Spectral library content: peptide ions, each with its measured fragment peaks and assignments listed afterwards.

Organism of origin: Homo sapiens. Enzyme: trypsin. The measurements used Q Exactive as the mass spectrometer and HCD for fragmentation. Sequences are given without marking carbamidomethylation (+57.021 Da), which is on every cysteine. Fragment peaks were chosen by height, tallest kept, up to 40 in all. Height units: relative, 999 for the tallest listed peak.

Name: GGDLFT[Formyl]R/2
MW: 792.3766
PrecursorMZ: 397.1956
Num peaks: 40
102.055 64
110.071 183
112.087 51 R-NH3 immonium
120.080 359 F immonium
129.102 284
130.086 86
136.075 156
143.117 112
144.081 108
147.112 157
155.069 68
156.076 48
167.044 51
171.112 85
173.128 175
175.118 449 y1
184.071 152
185.055 87
201.122 113
202.081 211 a3
214.128 63
215.138 65
226.118 54
230.076 357 b3
281.112 153
298.139 52
304.161 248 y2
309.106 62
343.161 50 b4
357.249 69
380.166 55
386.170 81
419.238 51
434.202 66 y3-NH3
451.228 999 y3
475.773 49
564.312 409 y4
650.285 52
679.337 160 y5
689.324 100
P(correct): 90%

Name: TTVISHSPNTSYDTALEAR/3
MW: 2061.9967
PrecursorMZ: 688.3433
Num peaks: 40
110.071 274 H immonium
129.102 491
130.086 383
136.075 986 Y immonium
157.096 194
175.106 588 a2
175.121 304 y1
185.091 418 b2-H2O
203.102 648 b2
230.113 394
246.155 449 y2
260.105 198
274.186 536
284.160 410 b3-H2O
375.197 215 y3
389.146 198
488.283 493 y4
554.270 227 b11-H2O++
559.321 527 y5
642.071 218
660.367 698 y6
711.895 295
712.393 463
726.379 224 b7
769.907 252
770.391 213
775.392 999 y7
788.865 511
797.912 277
798.418 774
833.422 219
833.936 359
838.401 324
862.405 215
902.921 434
918.949 229
931.453 229
938.455 725 y8
1025.488 372 y9
1337.634 248 y12
P(correct): 99%